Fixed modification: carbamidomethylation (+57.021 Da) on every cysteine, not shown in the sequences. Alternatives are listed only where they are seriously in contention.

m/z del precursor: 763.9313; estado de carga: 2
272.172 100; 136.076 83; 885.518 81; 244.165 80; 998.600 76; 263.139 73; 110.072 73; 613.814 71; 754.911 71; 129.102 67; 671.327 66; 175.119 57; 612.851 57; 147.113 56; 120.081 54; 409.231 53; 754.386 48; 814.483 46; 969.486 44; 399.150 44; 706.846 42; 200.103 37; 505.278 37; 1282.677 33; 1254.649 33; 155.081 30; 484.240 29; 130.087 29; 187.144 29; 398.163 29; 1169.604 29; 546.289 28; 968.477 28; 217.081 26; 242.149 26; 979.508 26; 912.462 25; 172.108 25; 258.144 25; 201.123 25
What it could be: {"QASEILAAQNLLQK": "very likely"}
Calculated mass: 1525.8464 Da; Precursor error: +1.1 ppm; Protein match: Uveal autoantigen with coiled-coil domains and ankyrin repeats (Uaca, Q8CGB3); Taxon: Mus musculus; Residues whose order the peaks leave open: Q1-A2, S3-I5, A8-Q13
Fragment ions: 147.113 -> y1, 814.483 -> y7, 885.518 -> y8, 998.600 -> y9, 200.103 -> b2, 129.102 -> y1-H2O, 130.087 -> y1-NH3, 258.144 -> y2-NH3, 398.163 -> b4-H2O, 399.150 -> b4-NH3, 172.108 -> a2

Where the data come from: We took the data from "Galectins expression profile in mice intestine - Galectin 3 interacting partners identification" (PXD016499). The material is from Mus musculus. Conditions of this sample: strain: C57BL/6; material: jejunum enterocytes. Digest: trypsin. Fragmentation technique: HCD.